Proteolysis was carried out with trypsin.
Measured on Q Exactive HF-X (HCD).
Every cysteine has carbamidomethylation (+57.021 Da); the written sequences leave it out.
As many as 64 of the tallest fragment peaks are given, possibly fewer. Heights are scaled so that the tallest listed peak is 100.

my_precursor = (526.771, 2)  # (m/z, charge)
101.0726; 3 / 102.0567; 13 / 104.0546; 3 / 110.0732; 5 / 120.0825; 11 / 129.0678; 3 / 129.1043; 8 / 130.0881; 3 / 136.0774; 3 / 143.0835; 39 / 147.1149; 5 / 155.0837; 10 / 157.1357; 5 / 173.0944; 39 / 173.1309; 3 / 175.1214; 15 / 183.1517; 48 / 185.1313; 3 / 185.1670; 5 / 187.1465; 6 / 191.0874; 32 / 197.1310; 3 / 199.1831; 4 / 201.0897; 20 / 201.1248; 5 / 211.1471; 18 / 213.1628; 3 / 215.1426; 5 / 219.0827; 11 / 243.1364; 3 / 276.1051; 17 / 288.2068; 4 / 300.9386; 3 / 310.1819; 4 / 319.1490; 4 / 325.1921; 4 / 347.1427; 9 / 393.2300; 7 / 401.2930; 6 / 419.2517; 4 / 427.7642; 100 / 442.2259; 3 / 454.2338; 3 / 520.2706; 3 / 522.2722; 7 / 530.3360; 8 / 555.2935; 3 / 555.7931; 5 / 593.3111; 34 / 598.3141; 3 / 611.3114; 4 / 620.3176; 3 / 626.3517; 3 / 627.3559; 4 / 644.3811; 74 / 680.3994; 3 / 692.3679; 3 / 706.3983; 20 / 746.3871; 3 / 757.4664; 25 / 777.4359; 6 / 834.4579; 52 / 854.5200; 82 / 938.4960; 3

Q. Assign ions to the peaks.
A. 102.0567 imm. E, 104.0546 imm. M, 120.0825 imm. F, 175.1214 y1, 191.0874 a2, 219.0827 b2, 276.1051 b3, 319.1490 a4, 347.1427 b4, 393.2300 y3, 522.2722 y4, 593.3111 y5, 706.3983 y6, 777.4359 y7, 834.4579 y8

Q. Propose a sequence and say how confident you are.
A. SMGAIAEAFR [99%]

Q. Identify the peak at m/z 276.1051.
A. It is b3 at m/z 276.1051: the first 3 residues (SMG), charge 1+.

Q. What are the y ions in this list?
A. y1, y3, y4, y5, y6, y7 and y8.

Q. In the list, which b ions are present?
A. b2, b3 and b4.

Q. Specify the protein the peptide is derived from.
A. Aminoglycoside N(3)-acetyltransferase (RAK27_07760, A0AAW9K291, Carnobacterium maltaromaticum), residues 111 to 120.